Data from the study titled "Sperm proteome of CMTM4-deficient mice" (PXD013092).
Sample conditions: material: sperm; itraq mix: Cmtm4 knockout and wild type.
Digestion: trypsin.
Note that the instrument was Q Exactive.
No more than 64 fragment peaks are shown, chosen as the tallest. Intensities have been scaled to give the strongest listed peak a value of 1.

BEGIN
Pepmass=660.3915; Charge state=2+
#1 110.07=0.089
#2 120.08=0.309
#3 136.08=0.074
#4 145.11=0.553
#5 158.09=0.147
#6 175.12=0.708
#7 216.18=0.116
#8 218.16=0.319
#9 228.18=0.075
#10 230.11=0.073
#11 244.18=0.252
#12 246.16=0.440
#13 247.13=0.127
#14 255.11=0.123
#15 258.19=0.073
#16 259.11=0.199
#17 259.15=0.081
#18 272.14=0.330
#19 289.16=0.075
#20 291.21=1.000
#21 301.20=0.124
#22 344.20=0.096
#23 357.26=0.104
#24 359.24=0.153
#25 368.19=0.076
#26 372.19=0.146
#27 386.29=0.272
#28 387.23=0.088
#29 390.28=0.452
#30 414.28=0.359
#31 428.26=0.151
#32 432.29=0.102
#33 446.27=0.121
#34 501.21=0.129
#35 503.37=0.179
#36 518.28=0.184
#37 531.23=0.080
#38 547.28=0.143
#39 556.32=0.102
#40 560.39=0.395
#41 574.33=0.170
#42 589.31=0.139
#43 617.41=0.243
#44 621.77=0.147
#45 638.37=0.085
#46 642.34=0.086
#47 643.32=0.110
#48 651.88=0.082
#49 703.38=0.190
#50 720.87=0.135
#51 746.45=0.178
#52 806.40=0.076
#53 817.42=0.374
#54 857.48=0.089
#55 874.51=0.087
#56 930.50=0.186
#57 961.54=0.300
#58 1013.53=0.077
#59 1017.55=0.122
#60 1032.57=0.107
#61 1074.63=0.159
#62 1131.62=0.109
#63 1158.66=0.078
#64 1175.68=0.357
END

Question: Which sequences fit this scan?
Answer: (itraq4)-TLSQENLVK(itraq4) [99%]

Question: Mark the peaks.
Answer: {"cleaved tag": 145.11, "a1": 218.16, "b1": 246.16, "y1": 291.21, "b2": 359.24, "y2": 390.28, "b3-H2O": 428.26, "b3": 446.27, "y3": 503.37, "b4-H2O": 556.32, "b4": 574.33, "y4": 617.41, "p-NH3++": 651.88, "b5": 703.38, "y5": 746.45, "b6": 817.42, "y6-NH3": 857.48, "y6": 874.51, "b7": 930.50, "y7": 961.54, "y8": 1074.63}

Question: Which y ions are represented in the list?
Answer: y1, y2, y3, y4, y5, y6, y7 and y8.

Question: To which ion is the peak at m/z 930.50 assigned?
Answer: mz=930.50; ion=b7; description=the first 7 residues (TLSQENL), charge 1+

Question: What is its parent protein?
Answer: Dynein regulatory complex subunit 2 (Ccdc65, Q8VHI7), residues 319 to 327.

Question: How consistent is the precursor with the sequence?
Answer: The expected m/z is 660.3923, making the error -1.2 ppm.